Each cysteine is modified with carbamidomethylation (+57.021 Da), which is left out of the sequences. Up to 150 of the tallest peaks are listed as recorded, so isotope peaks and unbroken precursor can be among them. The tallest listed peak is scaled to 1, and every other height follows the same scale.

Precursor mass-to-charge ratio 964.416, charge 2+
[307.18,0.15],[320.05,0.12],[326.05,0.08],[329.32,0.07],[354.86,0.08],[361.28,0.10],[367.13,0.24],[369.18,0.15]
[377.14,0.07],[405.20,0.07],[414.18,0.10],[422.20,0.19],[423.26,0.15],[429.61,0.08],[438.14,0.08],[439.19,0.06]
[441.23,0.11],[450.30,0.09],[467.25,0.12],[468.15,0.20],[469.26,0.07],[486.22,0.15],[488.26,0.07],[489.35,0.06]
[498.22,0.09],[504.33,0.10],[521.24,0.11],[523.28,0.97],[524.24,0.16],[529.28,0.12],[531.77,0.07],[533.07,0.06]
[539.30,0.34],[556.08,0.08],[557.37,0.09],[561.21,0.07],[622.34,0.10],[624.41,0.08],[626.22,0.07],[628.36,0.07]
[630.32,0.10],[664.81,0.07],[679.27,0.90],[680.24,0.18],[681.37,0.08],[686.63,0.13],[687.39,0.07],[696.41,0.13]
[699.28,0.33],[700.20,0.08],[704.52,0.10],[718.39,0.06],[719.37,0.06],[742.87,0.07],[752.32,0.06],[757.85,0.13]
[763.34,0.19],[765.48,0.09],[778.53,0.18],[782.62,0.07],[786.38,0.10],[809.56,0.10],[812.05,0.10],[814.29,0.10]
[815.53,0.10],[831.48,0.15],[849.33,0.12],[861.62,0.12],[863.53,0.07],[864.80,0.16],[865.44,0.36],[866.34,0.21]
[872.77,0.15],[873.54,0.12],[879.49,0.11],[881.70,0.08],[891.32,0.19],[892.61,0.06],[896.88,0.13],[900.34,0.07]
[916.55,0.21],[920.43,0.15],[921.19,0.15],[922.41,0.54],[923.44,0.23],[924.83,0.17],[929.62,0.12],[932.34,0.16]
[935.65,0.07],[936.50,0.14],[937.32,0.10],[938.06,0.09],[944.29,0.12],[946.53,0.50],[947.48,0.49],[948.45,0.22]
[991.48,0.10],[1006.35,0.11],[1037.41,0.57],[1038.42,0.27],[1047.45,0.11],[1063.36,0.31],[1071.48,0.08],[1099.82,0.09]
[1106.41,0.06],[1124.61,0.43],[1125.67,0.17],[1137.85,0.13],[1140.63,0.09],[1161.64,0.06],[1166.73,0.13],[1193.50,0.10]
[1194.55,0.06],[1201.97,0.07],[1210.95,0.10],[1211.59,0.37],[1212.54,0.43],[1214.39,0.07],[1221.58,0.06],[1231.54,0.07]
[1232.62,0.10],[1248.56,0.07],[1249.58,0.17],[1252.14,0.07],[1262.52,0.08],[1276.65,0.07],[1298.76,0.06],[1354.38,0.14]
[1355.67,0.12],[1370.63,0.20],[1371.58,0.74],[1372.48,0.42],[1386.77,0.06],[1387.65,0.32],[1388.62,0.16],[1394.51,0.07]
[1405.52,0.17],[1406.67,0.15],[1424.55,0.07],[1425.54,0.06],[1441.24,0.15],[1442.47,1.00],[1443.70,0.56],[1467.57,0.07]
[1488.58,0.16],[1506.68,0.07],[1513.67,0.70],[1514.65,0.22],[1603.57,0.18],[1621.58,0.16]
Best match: EATLAACSSN(deam)GWGVTDCK
Probability: 0.99
Lower-ranked matches: -
Intensity explained: 51%
Bonds covered: 13 of 17
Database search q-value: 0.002
Order not fixed by the main ion series: E1-L4, C17-K18
Assigned peaks: {"307.18": "y2", "422.20": "y3", "523.28": "y4", "622.34": "y5", "679.27": "y6", "865.44": "y7", "922.41": "y8", "1037.41": "y9", "1124.61": "y10", "1211.59": "y11", "1371.58": "y12", "1442.47": "y13", "1513.67": "y14", "486.22": "b5", "557.37": "b6", "891.32": "b9", "1006.35": "b10", "1063.36": "b11", "1249.58": "b12", "1405.52": "b14", "1506.68": "b15", "1621.58": "b16", "405.20": "y3-NH3", "1106.41": "y10-H2O", "1193.50": "y11-H2O", "1424.55": "y13-H2O", "468.15": "b5-H2O", "539.30": "b6-H2O", "699.28": "b7-H2O", "786.38": "b8-H2O", "1231.54": "b12-H2O", "1232.62": "b12-NH3", "1387.65": "b14-H2O", "529.28": "a6", "863.53": "a9", "1221.58": "a12", "469.26": "b5-H2O 13C", "524.24": "y4 13C", "680.24": "y6 13C", "700.20": "b7-H2O 13C", "866.34": "y7 13C", "923.44": "y8 13C", "1038.42": "y9 13C", "1125.67": "y10 13C", "1372.48": "y12 13C", "1406.67": "b14 13C", "1514.65": "y14 13C"}

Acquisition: The sample was sourced from Canis lupus familiaris. Conditions of this sample: strain: MDCK; material: extracellular vesicles from conditioned medium; medium: MEM with 5% exosome-depleted FBS; extract: ultracentrifugation pellet, tryptic digest. Cleavage enzyme: trypsin. The experiment used LTQ Orbitrap Elite as its mass spectrometer. Fragment masses are of low resolution, good to about 0.5 m/z.